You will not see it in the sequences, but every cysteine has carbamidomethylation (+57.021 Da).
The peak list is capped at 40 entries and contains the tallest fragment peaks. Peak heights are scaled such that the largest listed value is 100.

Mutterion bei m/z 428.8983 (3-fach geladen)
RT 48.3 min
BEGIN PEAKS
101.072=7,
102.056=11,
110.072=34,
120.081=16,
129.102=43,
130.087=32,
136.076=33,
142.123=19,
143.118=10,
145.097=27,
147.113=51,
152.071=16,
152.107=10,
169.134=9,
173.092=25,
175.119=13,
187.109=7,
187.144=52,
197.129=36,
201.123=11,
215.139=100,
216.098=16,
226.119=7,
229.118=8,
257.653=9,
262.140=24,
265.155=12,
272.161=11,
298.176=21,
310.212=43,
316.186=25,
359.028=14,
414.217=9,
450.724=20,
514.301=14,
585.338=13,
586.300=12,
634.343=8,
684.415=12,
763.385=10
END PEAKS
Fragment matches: 147.11 is y(1) +K | 262.14 is y(2) +D | 634.34 is y(6) | 763.39 is y(7) +E | 450.72 is y(8)^2 +H | 586.30 is y(11)^2 +TGL | 215.14 is b(2) +LT | 272.16 is b(3) +G | 129.10 is y(1)-H2O | 130.09 is y(1)-NH3 | 197.13 is b(2)-H2O | 187.14 is a(2) | 145.10 is internal TA-CO | 173.09 is internal TA | 201.12 is internal SI | 229.12 is internal ID | 102.06 is imm(E) | 110.07 is imm(H)
Interpretation: LTGLHETASIDK
Conf.: secure
Precursor error: +0.7 ppm; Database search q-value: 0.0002; Source protein: Glutamine synthetase (gln-3, Q9U307); Position in protein: 305-316; Protein's organism: Caenorhabditis elegans; Residues the ladder does not order: T7-I10

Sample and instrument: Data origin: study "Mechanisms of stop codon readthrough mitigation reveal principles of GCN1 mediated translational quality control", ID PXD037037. Organisms in this study: Caenorhabditis elegans and Homo sapiens. Peptides were generated by digestion with trypsin. Acquired on Q Exactive HF with HCD.